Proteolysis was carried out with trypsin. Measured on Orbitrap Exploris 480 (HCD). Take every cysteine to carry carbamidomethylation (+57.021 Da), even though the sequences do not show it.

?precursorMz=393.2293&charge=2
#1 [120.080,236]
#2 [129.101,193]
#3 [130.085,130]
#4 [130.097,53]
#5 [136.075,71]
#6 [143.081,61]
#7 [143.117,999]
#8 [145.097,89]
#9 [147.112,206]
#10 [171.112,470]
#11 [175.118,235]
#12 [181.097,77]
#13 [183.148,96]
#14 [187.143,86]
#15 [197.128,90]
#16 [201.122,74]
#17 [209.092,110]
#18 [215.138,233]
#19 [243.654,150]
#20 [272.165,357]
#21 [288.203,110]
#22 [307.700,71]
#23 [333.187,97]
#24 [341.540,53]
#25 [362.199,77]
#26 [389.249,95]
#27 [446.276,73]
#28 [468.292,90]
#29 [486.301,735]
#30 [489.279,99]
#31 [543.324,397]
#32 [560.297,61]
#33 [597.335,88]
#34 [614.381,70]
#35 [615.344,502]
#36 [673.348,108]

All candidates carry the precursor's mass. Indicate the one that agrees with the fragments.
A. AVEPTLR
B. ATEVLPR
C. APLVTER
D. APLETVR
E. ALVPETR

AVEPTLR, choice A. Compare the matched b and y ions: 7 for A, 1 for B, 1 for C, 1 for D and 1 for E.

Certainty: firm
What each peak is:
a2 143.117
y4 486.301
y5 615.344
b2 171.112
y1 175.118
int. TL 215.138
y4 2+ 243.654
y2 288.203
y3 389.249
int. TL-H2O 197.128
y4-H2O 468.292
y5-H2O 597.335
int. TL-CO 187.143